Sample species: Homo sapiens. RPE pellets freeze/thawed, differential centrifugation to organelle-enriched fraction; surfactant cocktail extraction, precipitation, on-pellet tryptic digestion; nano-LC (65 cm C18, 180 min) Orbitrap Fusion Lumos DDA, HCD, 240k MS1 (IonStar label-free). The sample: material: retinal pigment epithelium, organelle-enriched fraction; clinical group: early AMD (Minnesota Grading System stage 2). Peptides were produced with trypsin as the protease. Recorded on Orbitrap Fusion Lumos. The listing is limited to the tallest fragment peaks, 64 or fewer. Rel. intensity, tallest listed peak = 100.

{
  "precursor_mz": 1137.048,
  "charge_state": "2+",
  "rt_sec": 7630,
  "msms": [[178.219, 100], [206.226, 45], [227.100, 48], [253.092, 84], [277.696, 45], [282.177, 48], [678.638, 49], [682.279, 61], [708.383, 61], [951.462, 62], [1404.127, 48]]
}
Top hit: HDINSDGVLDEQELEALFTK
Probability: 60%
Fragment assignments: b2 (253.092) | b9 (951.462) | y6 (708.383) | b6 (682.279)